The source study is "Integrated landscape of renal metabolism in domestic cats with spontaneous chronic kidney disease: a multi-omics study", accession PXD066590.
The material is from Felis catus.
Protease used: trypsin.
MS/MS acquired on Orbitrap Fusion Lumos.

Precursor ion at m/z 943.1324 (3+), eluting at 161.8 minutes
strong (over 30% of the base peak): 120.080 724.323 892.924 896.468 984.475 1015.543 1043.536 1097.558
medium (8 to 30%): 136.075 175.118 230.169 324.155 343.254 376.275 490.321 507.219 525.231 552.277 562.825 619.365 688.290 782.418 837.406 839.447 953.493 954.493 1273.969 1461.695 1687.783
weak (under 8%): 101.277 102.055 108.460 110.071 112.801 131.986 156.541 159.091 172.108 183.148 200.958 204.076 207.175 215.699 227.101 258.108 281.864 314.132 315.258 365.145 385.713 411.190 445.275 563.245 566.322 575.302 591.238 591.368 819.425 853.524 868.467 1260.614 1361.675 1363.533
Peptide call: (+229.16)-LFEYGGFPPESNYLFLGDYVDR
P(correct): 99%
Formula: C132[13C]4H188N27[15N]O38
Theoretical neutral mass: 2826.3744 Da
Share of listed intensity explained: 79%
Bonds covered: 16 of 21
Protein match: Serine/threonine-protein phosphatase (PPP1CA, A0ABI7XS10)
Protein positions: 100-121
Protein's organism: Felis catus
Neutral mass: 2826.375 Da
Stretches of unproven order: P9-E10, S11-N12, G17-D18, Y19-D21
Peak annotations: 175.118 y1, 552.277 y4, 724.323 y6, 837.406 y7, 984.475 y8, 1097.558 y9, 1260.614 y10, 1461.695 y12, 1687.783 y14, 892.924 y15^2, 343.254 b1, 490.321 b2, 619.365 b3, 782.418 b4, 839.447 b5, 896.468 b6, 1043.536 b7, 315.258 a1, 591.368 a3, 868.467 a6, 1015.543 a7, 227.101 internal-PE, 314.132 internal-PES, 324.155 internal-PPE, 365.145 internal-SNY, 525.231 internal-PPESN, 591.238 internal-PESNY, 688.290 internal-PPESNY, 102.055 Imm-E, 120.080 Imm-F, 136.075 Imm-Y, 230.169 cleaved tag